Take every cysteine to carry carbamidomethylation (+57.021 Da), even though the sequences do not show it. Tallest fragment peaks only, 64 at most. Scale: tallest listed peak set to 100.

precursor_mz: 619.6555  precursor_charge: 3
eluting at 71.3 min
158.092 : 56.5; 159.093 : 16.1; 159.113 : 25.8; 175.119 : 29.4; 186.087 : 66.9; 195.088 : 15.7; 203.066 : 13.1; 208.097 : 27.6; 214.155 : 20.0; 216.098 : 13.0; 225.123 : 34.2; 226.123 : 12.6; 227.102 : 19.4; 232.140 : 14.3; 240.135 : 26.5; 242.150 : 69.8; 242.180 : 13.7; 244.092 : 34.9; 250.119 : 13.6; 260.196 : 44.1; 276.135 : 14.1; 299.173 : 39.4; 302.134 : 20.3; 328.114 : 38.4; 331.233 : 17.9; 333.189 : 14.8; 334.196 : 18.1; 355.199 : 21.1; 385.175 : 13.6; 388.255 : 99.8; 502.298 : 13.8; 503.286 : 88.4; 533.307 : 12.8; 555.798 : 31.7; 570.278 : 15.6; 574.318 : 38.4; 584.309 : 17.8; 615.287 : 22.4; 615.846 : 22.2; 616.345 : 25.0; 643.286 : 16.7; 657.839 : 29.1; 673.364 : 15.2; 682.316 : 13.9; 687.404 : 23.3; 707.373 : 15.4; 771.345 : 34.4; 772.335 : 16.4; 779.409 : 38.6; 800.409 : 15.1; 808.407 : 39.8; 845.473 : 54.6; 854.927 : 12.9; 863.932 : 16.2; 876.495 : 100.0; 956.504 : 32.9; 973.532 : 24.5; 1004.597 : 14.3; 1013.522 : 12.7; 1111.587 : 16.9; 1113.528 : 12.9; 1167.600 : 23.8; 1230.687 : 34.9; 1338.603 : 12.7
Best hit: IQSDVFGHQGTLAN(deam)GALK (secure, 98%)
Modifications: deamidation on N14 | Matched intensity: 51% | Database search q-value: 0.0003
Explained peaks:
- internal QG-CO, 158.092
- internal QG, 186.087
- internal GH, 195.088
- internal SD, 203.066
- a2, 214.155
- internal QS, 216.098
- b2-NH3, 225.123
- b2, 242.150
- internal AN(deam)G, 244.092
- y2, 260.196
- internal SDV, 302.134
- y3, 331.233
- y4, 388.255
- y5, 503.286
- y11 2+, 555.798
- y6, 574.318
- y12 2+, 584.309
- y13 2+, 657.839
- y7, 687.404
- y14 2+, 707.373
- y16 2+, 808.407
- y9, 845.473
- y10-NH3, 956.504
- y10, 973.532

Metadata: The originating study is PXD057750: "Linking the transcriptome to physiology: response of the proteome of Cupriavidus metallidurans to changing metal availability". This sample is of Cupriavidus metallidurans CH34 origin. Conditions of this sample: medium: Tris-buffered mineral salt medium with sodium gluconate. Digestion enzyme: trypsin. For these measurements the instrument was Orbitrap Exploris 480 and fragmentation was done by HCD.